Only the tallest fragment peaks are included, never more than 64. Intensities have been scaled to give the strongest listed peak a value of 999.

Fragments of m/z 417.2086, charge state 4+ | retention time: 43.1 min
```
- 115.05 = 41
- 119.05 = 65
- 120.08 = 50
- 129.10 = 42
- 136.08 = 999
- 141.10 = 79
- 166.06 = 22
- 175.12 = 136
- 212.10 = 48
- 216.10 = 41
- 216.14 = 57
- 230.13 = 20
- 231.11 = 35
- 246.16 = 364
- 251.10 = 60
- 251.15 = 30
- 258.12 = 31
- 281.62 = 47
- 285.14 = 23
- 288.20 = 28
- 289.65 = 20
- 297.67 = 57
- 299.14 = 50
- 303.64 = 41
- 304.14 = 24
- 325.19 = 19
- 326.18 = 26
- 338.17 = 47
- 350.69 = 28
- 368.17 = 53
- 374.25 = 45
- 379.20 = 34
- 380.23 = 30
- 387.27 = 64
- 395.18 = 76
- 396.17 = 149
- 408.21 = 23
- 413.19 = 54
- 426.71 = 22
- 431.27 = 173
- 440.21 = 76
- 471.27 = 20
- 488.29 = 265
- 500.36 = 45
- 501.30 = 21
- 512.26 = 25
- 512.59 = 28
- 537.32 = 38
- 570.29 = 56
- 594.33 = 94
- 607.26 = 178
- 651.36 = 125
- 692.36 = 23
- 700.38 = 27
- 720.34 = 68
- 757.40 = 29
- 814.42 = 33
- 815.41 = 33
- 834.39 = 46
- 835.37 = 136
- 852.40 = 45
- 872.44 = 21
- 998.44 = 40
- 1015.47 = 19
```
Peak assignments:
y(1) +R 175.12
y(2) +A 246.16
y(3) +K[GG] 488.29
y(4) +Y 651.36
y(4)^2+ 326.18
y(5) +Y 814.42
b(3) +QFH 413.19
b(7) 852.40
b(7)^2+ 426.71
b(8) +Y 1015.47
y(3)-NH3 471.27
b(2)-H2O 258.12
b(3)-H2O 395.18
b(3)-NH3 396.17
b(5)-NH3 607.26
b(5)-H2O^2+ 303.64
b(5)-NH3^2+ 304.14
b(6)-NH3 720.34
b(7)-H2O 834.39
b(7)-NH3 835.37
b(8)-NH3 998.44
internal PN 212.10
internal FH 285.14
internal PNL 325.19
internal PNLD 440.21
imm(F) 120.08
imm(Y) 136.08
Ranking:
1. QFHPNLDYYK[GG]AR - 0.99
Modified residues: a diglycine remnant of ubiquitin on K10
Chemical formula: C76H108N22O21
Monoisotopic mass: 1664.8059 Da
Mass error: -0.4 ppm
Intensity explained: 66%
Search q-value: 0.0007
From protein: TBC1 domain family member 5 (Tbc1d5, Q80XQ2)
Location: 424-435
Species: Mus musculus
Observed mass: 1664.805 Da
Order taken from the database: Q1-H3, P4-D7

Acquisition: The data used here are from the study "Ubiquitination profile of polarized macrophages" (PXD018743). The sample derives from Mus musculus. The sample: material: macrophages; treatment: vehicle (PBS); extract: K-ε-GG ubiquitin remnant peptide enrichment. Digestion: trypsin. The spectra come from Q Exactive, and fragmentation was by HCD.